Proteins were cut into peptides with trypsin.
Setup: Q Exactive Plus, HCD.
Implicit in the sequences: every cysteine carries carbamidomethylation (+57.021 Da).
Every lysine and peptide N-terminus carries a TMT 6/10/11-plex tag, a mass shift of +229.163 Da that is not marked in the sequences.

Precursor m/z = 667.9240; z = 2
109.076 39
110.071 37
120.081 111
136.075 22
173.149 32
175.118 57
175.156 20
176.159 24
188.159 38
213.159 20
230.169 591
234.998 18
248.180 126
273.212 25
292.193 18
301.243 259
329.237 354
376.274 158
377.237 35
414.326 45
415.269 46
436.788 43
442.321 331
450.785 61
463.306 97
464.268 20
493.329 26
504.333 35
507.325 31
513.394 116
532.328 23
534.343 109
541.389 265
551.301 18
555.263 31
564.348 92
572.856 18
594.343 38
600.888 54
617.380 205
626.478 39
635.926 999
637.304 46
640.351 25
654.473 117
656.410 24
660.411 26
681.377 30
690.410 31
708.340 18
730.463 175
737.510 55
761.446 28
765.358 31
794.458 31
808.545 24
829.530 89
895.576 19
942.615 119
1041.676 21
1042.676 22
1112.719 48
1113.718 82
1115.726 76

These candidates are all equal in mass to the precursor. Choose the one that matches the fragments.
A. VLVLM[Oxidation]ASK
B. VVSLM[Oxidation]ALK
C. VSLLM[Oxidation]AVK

Best fit: A
For the b and y ions, the match counts are 9 for A, 2 for B and 2 for C.

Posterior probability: 0.99
Fragment assignments:
376.274  y1
463.306  y2
534.343  y3
681.377  y4
794.458  y5
329.237  b1
442.321  b2
541.389  b3
654.473  b4
617.380  y4-CH4SO
730.463  y5-CH4SO
829.530  y6-CH4SO
942.615  y7-CH4SO
737.510  b5-CH4SO
808.545  b6-CH4SO
895.576  b7-CH4SO
301.243  a1
414.326  a2
513.394  a3
626.478  a4
635.926  p-CH4SO++
230.169  cleaved tag